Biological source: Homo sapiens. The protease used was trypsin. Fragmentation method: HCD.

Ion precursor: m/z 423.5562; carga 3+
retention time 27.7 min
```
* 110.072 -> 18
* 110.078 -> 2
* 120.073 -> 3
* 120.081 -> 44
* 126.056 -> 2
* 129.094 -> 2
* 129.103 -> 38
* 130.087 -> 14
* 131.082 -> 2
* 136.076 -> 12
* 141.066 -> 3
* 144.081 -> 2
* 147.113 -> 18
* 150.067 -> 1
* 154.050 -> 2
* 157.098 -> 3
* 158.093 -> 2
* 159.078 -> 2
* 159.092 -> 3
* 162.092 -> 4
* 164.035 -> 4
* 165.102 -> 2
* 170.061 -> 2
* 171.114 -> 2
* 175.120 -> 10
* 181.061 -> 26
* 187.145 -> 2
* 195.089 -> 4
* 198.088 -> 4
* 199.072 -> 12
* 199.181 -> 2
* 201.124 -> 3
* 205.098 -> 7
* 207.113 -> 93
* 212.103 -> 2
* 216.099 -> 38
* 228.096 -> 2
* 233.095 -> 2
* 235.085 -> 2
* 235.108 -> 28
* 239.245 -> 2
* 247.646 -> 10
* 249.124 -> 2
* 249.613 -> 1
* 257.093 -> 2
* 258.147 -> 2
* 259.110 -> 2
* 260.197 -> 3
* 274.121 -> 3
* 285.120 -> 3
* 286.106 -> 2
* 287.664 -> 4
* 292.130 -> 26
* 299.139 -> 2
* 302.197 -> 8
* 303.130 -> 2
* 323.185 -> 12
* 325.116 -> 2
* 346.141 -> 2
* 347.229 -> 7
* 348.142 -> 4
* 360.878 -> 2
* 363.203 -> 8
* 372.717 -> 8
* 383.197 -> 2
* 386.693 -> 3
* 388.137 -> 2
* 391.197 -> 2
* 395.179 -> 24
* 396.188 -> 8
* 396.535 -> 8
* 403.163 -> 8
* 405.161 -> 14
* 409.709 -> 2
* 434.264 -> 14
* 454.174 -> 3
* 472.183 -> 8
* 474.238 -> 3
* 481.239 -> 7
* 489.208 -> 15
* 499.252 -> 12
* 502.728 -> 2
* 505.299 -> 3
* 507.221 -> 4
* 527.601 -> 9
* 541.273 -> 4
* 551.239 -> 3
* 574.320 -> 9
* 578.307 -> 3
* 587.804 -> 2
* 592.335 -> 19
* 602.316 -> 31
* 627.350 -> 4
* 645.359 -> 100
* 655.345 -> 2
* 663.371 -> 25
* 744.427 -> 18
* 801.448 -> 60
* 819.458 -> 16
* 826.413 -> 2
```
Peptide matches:
* SQSFGVASASSIK: firm
Elemental formula: C54H89N15O20
Share of listed intensity explained: 67%
Bonds covered: 11 of 12
Source protein: Smoothelin-like protein 2 (SMTNL2, Q2TAL5)
Location: 342-354
Species: Homo sapiens
Observed mass: 1267.647 Da
Order not fixed by the main ion series: S1-Q2
Ions assigned:
* 120.081 = imm F
* 129.103 = y1-H2O
* 130.087 = y1-NH3
* 131.082 = int. AS-CO
* 141.066 = int. AS-H2O
* 147.113 = y1
* 157.098 = int. GV
* 159.078 = int. AS
* 171.114 = int. VA
* 198.088 = b2-H2O
* 199.072 = b2-NH3
* 201.124 = int. SI
* 205.098 = int. FG
* 207.113 = int. SF-CO
* 216.099 = b2
* 235.108 = int. SF
* 258.147 = int. VAS
* 260.197 = y2
* 274.121 = int. SFG-H2O
* 285.120 = b3-H2O
* 286.106 = b3-NH3
* 287.664 = y6-H2O^2
* 292.130 = int. SFG
* 303.130 = b3
* 323.185 = y7-H2O^2
* 347.229 = y3
* 372.717 = y8-H2O^2
* 391.197 = int. SFGV
* 434.264 = y4
* 489.208 = b5-H2O
* 505.299 = y5
* 507.221 = b5
* 574.320 = y6-H2O
* 592.335 = y6
* 645.359 = y7-H2O
* 663.371 = y7
* 744.427 = y8-H2O
* 801.448 = y9-H2O
* 819.458 = y9